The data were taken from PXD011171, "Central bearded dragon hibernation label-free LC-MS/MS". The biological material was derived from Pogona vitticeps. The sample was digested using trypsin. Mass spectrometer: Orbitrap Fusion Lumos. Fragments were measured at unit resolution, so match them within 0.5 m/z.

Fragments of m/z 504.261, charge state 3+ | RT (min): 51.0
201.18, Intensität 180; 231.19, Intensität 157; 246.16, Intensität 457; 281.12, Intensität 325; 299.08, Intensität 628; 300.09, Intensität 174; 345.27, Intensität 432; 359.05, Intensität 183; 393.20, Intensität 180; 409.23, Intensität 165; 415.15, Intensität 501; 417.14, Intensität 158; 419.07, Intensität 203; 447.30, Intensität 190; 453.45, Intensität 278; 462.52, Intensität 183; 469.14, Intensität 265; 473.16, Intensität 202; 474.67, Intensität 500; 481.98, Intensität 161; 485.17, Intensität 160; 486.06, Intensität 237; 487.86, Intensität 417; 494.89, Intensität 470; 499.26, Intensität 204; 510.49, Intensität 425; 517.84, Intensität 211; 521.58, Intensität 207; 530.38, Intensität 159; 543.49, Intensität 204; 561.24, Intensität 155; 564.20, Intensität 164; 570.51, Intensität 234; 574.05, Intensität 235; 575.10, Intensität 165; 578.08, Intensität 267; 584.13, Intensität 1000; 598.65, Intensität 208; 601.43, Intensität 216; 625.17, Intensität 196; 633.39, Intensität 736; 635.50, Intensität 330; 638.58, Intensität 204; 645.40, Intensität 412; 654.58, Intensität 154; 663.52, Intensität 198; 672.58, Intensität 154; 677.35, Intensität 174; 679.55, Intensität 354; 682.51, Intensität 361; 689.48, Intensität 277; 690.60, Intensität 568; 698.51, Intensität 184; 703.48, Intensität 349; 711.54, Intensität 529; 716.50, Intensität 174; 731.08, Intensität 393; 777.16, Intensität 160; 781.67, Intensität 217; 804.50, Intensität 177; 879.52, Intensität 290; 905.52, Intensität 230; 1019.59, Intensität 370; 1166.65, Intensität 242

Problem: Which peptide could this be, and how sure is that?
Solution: MNVFNTDVRSLSK 99%

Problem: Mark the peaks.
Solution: {"b2": 246.16, "b3 or y6(2+)": 345.27, "y8(2+)": 453.45, "y9(2+)": 510.49, "b9-H2O(2+)": 530.38, "b10-H2O(2+)": 574.05, "y10(2+)": 584.13, "y11(2+)": 633.39, "y6": 689.48, "y12(2+)": 690.60, "y7": 804.50, "y8": 905.52, "y9": 1019.59, "y10": 1166.65}

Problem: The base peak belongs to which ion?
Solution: The ion observed at m/z 584.13 is y10(2+). It represents the last 10 residues (FNTDVRSLSK), charge 2+.

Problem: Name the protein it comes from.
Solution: Calcium-transporting ATPase (ATP2A1, A0ABM5GSL3), residues 452 to 464.

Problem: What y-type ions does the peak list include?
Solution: y6, y7, y8, y9, y10, y11 and y12.